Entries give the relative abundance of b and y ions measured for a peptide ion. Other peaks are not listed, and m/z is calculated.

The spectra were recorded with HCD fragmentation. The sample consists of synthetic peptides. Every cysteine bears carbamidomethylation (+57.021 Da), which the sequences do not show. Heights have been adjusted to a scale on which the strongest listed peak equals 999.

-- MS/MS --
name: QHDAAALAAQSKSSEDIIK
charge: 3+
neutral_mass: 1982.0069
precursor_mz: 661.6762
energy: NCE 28
# m/z	intensità	assegnazione
147.113	370	y1
260.197	240	y2
266.125	170	b2
354.177	20	b7^2
373.281	180	y3
389.696	40	b8^2
425.214	40	b9^2
460.258	50	y8^2
488.308	60	y4
503.774	110	y9^2
523.226	20	b5
567.804	80	y10^2
594.263	80	b6
603.322	160	y11^2
617.350	30	y5
638.841	230	y12^2
640.323	20	b13^2
695.383	220	y13^2
704.383	90	y6
707.347	100	b7
730.901	420	y14^2
748.360	20	b15^2
766.420	410	y15^2
778.384	80	b8
791.415	420	y7
801.938	350	y16^2
805.874	90	b16^2
849.421	80	b9
859.452	999	y17^2
862.416	50	b17^2
918.958	20	b18^2
919.509	170	y8
927.981	40	y18^2
977.480	40	b10
1006.542	290	y9
1134.600	90	y10
1205.637	80	y11
1276.674	60	y12

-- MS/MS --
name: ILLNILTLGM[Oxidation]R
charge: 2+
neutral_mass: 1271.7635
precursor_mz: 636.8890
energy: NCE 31
# m/z	intensità	assegnazione
175.119	70	y1
227.175	989	b2
322.154	10	y2
340.259	150	b3
379.176	240	y3
454.302	400	b4
492.260	170	y4
523.805	40	y9^2
567.386	170	b5
593.308	549	y5
680.471	10	b6
706.392	999	y6
819.476	320	y7
933.519	649	y8
1046.603	649	y9
1159.687	80	y10

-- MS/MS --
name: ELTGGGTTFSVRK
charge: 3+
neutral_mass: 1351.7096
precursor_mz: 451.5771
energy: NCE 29
# m/z	intensità	assegnazione
147.113	300	y1
243.134	120	b2
245.161	30	y4^2
303.214	90	y2
318.695	60	y5^2
344.182	10	b3
369.219	90	y6^2
401.203	20	b4
402.282	80	y3
419.743	110	y7^2
448.253	120	y8^2
476.764	390	y9^2
489.314	490	y4
505.275	999	y10^2
555.799	579	y11^2
603.809	20	b12^2
612.341	20	y12^2
636.383	410	y5
737.430	340	y6
838.478	90	y7
895.500	60	y8
952.521	60	y9
1009.543	20	y10

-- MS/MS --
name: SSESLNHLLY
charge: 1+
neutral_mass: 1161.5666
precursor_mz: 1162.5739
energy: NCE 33
# m/z	intensità	assegnazione
175.071	20	b2
304.114	30	b3
391.146	70	b4
504.230	60	b5
545.308	190	y4
618.273	120	b6
659.351	60	y5
755.332	999	b7
772.435	10	y6
859.467	30	y7
868.416	839	b8
981.500	340	b9

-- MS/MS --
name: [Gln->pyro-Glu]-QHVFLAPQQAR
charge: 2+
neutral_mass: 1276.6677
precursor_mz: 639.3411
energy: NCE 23
# m/z	intensità	assegnazione
175.119	40	y1
246.156	30	y2
249.098	290	b2
348.167	450	b3
374.215	20	y3
495.235	569	b4
502.273	20	y4
599.326	999	y5
608.319	609	b5
670.363	849	y6
679.356	519	b6
783.447	480	y7
930.516	430	y8
1029.584	120	y9
1032.526	20	b9
1103.563	30	b10

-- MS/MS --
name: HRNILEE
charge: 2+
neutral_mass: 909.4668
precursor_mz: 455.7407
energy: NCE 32
# m/z	intensità	assegnazione
148.060	350	y1
261.151	999	b4^2
277.103	70	y2
294.167	120	b2
317.693	420	b5^2
382.214	430	b6^2
408.210	270	b3
521.294	859	b4
634.378	599	b5
763.421	240	b6
773.415	80	y6

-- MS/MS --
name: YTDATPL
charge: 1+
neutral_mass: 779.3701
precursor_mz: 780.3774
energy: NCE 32
# m/z	intensità	assegnazione
229.155	999	y2
265.118	220	b2
330.202	140	y3
380.145	280	b3
451.182	130	b4
552.230	120	b5